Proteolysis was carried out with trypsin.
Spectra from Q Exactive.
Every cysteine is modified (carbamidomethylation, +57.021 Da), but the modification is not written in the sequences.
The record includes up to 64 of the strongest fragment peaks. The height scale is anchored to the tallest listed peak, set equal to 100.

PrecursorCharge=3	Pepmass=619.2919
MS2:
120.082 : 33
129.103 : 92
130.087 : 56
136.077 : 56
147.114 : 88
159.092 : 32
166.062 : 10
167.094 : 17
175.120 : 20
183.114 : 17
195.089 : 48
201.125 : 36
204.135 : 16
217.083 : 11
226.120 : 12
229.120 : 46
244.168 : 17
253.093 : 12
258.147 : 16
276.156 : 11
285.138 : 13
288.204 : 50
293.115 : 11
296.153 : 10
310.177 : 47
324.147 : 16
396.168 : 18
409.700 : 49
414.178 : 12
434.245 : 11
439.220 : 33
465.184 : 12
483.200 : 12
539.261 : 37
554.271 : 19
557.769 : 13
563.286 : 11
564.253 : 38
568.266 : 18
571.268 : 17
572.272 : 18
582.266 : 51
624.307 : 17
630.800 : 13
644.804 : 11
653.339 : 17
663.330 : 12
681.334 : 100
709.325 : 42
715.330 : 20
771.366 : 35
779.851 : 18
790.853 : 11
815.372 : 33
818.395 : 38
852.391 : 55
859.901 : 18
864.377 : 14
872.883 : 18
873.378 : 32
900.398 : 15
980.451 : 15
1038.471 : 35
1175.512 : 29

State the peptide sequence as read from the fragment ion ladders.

The precursor's neutral mass is 1854.854 Da, given m/z 619.2919 and charge 3+.

Beginning at water plus a proton (19.018), read the y ions from the C-terminus:
y1 147.114: +128.096 = K
y2 276.156: +129.042 = E
y3 439.220: +163.064 = Y
y4 568.266: +129.046 = E
y5 715.330: +147.064 = F
y6 852.391: +137.061 = H
y7 1038.471: +186.080 = W
What remains between the final y ion and the whole peptide (MH+)? 817.39 = a stretch of undetermined residues

b series | from N-terminus | start H+ (1.007):
b2 195.089: +194.082 = a mass that would fit G + H
b 396.168: +201.079 = a mass that would fit N + S
b 483.200: +87.032 = S
b 582.266: +99.066 = V
b 681.334: +99.068 = V
b 818.395: +137.061 = H

From these steps alone: [gap 194.082][gap 201.079]SVVHWHFEYEK.

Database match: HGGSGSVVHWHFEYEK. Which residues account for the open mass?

194.082 Da is HG, whose residues add up to 194.080.
201.079 Da is GSG, whose residues add up to 201.075.
The whole peptide comes to 1854.844 Da, against 1854.854 measured.

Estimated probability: 0.99
Ion assignments: 147.11 y1, 276.16 y2, 439.22 y3, 568.27 y4, 715.33 y5, 852.39 y6, 1038.47 y7, 859.90 y15++, 195.09 b2, 396.17 b5, 483.20 b6, 582.27 b7, 681.33 b8, 818.40 b9, 409.70 b9++, 571.27 b11++, 644.80 b12++, 709.33 b13++, 790.85 b14++, 129.10 y1-H2O, 130.09 y1-NH3, 258.15 y2-H2O, 465.18 b6-H2O, 564.25 b7-H2O, 663.33 b8-H2O, 167.09 a2, 554.27 a7, 653.34 a8, 285.14 HF internal, 293.12 EY internal, 296.15 HW-CO internal, 324.15 HW internal, 414.18 HFE internal, 120.08 imm. F, 136.08 imm. Y, 159.09 imm. W